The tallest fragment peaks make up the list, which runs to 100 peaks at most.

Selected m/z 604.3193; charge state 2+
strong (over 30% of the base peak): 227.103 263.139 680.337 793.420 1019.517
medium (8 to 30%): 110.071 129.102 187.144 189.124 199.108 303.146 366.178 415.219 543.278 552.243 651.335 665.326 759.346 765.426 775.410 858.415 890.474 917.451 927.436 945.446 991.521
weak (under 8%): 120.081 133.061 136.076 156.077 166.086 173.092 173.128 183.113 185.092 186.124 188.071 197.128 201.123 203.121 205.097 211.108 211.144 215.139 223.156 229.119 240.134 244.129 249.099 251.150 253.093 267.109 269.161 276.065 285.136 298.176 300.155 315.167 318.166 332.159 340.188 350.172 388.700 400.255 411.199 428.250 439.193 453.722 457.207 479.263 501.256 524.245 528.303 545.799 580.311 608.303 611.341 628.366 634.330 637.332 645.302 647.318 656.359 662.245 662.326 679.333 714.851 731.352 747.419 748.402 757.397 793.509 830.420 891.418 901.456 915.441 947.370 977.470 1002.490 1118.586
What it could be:
1. KGELDHLPEVA: 99%
Modified residues: none
Explained intensity: 47%
Backbone bonds with an ion: 9 of 10
Source protein: ATP synthase subunit beta, mitochondrial (atp-2, P46561)
Residues: 505-515
Species: Caenorhabditis elegans
Measured neutral mass: 1206.624 Da
Cleavage: one end was not made by the enzyme
Order not fixed by the main ion series: K1-G2
Peaks accounted for: imm. H (110.071) | b2 (186.124) | y2 (189.124) | b5-H2O^2+ (263.139) | y3-H2O (300.155) | b3 (315.167) | y3 (318.166) | b6-NH3^2+ (332.159) | internal-LPE (340.188) | internal-LDH (366.178) | b7-NH3^2+ (388.700) | a4 (400.255) | y4 (415.219) | b4 (428.250) | internal-LDHL (479.263) | b9-H2O^2+ (501.256) | y5 (528.303) | b5 (543.278) | b6-H2O (662.326) | b6 (680.337) | a7 (765.426) | b7-H2O (775.410) | b7 (793.420) | b8 (890.474) | a9 (991.521) | b9-NH3 (1002.490) | b9 (1019.517) | b10 (1118.586)

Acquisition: Sampled organism(s): Caenorhabditis elegans. Sample conditions: strain: syp-4::ha(ie29); gfp::cosa-1(meIs8); genotype: HA-tagged SYP-4, GFP-tagged COSA-1; material: meiotic nuclei from germline; time: young adult (48 hours after L1); medium: peptone-enriched nematode growth medium with E. coli OP50; treatment: bait: anti-HA antibody (SYP-4::HA); extract: anti-HA immunoprecipitation, in-gel digestion. Cleaved with chymotrypsin.